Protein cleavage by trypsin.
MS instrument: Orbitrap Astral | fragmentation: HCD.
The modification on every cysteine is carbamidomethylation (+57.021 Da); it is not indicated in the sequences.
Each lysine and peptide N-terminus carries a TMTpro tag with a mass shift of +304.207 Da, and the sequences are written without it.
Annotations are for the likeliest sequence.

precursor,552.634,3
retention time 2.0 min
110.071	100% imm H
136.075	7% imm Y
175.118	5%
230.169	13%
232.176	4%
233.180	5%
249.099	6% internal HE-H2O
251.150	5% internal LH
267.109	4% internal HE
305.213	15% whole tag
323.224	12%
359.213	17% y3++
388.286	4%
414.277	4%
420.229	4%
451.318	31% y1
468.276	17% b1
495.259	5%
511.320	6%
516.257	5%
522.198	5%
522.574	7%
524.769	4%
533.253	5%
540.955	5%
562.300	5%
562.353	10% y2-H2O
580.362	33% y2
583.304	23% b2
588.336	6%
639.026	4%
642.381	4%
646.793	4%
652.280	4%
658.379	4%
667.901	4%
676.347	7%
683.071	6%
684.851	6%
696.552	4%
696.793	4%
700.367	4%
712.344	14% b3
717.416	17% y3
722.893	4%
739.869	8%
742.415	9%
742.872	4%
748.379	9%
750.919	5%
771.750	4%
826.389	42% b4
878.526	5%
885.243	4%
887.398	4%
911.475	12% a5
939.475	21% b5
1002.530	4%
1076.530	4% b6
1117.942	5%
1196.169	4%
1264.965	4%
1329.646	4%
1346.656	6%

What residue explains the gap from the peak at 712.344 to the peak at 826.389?
Between the peaks lies a gap of 114.045, matching asparagine (N), for which the residue mass is 114.043.

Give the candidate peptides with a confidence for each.
YDENLHEK
ID confidence: very strong

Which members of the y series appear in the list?
y1, y2 and y3.

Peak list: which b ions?
b1, b2, b3, b4, b5 and b6.

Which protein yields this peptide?
Intermembrane lipid transfer protein VPS13D (VPS13D, Q5THJ4), residues 3965 to 3972.